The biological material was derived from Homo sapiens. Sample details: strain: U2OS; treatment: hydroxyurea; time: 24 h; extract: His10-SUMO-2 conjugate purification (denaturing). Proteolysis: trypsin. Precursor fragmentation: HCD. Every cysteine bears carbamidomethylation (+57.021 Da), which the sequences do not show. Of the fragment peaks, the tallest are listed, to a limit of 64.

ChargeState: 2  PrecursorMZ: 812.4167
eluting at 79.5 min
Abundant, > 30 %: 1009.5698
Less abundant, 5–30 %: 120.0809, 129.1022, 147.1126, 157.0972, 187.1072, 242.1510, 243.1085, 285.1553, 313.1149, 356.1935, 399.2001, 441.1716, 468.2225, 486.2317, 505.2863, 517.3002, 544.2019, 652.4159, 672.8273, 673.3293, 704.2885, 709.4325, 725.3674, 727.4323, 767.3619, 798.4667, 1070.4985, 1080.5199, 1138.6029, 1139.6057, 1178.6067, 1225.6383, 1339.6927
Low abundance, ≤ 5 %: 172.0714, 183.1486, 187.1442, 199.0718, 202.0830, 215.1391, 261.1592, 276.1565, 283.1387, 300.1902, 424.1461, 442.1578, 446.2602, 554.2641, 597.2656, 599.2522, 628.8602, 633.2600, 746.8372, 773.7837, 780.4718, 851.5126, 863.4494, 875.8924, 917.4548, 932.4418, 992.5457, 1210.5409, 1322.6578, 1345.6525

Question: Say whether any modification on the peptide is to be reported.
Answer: Affirmative: carbamylation on the N-terminus.

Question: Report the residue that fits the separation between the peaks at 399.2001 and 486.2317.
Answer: They sit 87.0316 apart, and that matches serine (S) (residue mass 87.0320).

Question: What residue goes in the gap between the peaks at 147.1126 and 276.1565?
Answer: gap=129.0439; residue=glutamate (E); residue mass=129.0426

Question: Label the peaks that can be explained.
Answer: 147.1126 is y1, 276.1565 is y2, 446.2602 is y4, 517.3002 is y5, 727.4323 is y7, 798.4667 is y8, 1009.5698 is y10, 505.2863 is y10(2+), 1138.6029 is y11, 1225.6383 is y12, 1339.6927 is y13, 157.0972 is b1, 285.1553 is b2, 399.2001 is b3, 486.2317 is b4, 709.4325 is y7-H2O, 780.4718 is y8-H2O, 992.5457 is y10-NH3, 1322.6578 is y13-NH3, 725.3674 is y14-H2O(2+), 468.2225 is b4-H2O, 597.2656 is b5-H2O, 129.1022 is a1, 202.0830 is internal NS, 242.1510 is internal LAG, 243.1085 is internal QN, 283.1387 is internal PNA, 1139.6057 is y11 isotope

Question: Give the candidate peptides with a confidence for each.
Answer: [+43.0058]-LQNSEPNAPLAGLEK
Confidence: good, 90%

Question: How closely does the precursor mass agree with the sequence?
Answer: The theoretical value, m/z 812.4205, yields a relative error of -4.6 ppm.

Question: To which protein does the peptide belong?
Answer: Sal-like protein 1 (SALL1, Q9NSC2), residues 1285 to 1299.

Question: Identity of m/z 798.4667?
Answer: At m/z 798.4667: y8, corresponding to the last 8 residues (APLAGLEK), charge 1+.